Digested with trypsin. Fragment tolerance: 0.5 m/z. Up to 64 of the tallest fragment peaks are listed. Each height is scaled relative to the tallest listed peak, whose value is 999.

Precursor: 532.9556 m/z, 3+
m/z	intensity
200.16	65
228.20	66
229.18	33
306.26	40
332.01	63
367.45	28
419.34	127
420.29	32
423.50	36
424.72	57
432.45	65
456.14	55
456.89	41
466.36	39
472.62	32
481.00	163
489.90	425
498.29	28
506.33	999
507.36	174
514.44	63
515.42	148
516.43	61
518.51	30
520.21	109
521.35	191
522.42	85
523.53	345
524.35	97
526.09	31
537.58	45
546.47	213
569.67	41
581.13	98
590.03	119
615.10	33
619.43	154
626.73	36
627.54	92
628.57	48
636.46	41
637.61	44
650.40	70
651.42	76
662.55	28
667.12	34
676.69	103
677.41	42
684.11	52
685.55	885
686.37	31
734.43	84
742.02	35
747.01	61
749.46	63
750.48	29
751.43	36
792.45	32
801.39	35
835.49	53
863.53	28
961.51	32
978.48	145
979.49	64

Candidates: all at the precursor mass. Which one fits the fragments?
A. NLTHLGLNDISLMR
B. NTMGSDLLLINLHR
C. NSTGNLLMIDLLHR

Answer: A

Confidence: very strong
Assignments: 200.16 (a2) | 228.20 (b2) | 306.26 (y2) | 419.34 (y3) | 420.29 (y3 isotope) | 432.45 (b8++) | 466.36 (b4) | 489.90 (b9++) | 506.33 (y4) | 507.36 (y4 isotope) | 546.47 (b10++) | 581.13 (b11-H2O++) | 590.03 (b11++) | 619.43 (y5) | 636.46 (b6) | 685.55 (y12++) | 734.43 (y6) | 742.02 (y13++) | 749.46 (b7) | 750.48 (b7 isotope) | 863.53 (b8) | 978.48 (b9) | 979.49 (b9 isotope)